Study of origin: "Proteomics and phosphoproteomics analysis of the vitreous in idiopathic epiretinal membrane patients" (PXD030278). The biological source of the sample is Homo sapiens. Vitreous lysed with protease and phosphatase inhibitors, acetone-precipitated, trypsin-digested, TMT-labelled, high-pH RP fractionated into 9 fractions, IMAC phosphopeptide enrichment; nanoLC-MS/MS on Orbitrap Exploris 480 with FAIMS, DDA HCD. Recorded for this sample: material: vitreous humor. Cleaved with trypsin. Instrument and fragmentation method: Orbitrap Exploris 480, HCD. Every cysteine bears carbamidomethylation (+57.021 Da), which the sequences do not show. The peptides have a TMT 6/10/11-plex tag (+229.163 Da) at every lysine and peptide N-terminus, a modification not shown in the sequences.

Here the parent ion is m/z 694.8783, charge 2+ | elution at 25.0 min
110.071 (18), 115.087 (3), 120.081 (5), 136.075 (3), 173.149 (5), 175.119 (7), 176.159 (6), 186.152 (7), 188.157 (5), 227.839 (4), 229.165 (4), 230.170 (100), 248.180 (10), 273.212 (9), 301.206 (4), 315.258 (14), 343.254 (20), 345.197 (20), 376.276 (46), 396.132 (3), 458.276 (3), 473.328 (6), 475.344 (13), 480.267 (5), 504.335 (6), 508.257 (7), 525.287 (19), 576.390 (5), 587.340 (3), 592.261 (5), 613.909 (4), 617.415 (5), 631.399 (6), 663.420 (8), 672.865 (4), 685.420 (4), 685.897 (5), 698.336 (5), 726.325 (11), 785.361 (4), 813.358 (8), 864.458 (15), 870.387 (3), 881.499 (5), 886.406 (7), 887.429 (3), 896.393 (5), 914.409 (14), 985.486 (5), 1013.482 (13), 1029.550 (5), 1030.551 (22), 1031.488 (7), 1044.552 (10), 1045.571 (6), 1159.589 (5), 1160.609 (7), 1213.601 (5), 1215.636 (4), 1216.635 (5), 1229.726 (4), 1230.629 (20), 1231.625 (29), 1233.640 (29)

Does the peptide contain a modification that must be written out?
Yes, list dioxidation on W3.

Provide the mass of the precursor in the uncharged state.
Applying (m/z − 1.00728) × 2 yields 1387.742 Da.

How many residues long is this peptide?
Residue count: 7.

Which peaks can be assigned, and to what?
376.276 = y1 +K, 475.344 = y2 +V, 576.390 = y3 +T, 663.420 = y4 +S, 881.499 = y5 +W[Dioxidation], 1044.552 = y6 +Y, 345.197 = b1 +D, 508.257 = b2 +Y, 726.325 = b3 +W[Dioxidation], 813.358 = b4 +S, 914.409 = b5 +T, 1013.482 = b6 +V, 864.458 = y5-NH3, 896.393 = b5-H2O, 480.267 = a2, 698.336 = a3, 785.361 = a4, 985.486 = a6, 136.075 = Y immonium, 230.170 = tag ion

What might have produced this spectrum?
- DYW[Dioxidation]STVK	0.90

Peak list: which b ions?
b1, b2, b3, b4, b5 and b6.

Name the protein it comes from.
Apolipoprotein C-III (APOC3, P02656), residues 72 to 78.

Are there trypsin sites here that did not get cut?
None were missed.

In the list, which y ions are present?
y1, y2, y3, y4, y5 and y6.